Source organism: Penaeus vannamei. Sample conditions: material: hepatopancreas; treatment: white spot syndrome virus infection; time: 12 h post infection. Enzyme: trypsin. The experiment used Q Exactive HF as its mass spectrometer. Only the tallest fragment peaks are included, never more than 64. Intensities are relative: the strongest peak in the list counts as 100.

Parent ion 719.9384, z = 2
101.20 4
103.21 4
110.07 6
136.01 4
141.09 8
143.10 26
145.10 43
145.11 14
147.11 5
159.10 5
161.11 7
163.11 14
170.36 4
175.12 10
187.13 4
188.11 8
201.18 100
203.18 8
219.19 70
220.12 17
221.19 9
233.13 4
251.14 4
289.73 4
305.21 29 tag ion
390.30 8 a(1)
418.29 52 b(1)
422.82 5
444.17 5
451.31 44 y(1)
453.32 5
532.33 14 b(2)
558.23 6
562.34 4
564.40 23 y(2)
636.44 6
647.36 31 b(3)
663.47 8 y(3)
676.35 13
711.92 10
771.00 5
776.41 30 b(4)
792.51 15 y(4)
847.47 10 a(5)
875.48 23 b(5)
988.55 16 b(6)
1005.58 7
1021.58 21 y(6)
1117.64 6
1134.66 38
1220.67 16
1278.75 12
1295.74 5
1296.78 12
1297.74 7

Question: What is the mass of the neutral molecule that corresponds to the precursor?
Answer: In daltons, 1437.862, from (m/z − 1.00728) × 2.

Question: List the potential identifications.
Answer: (itraq8)-INDEVLK(itraq8) (confidence 99%)

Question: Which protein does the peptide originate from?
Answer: Glucose-6-phosphate isomerase (C7M84_016420, A0A423SN06), residues 87 to 93.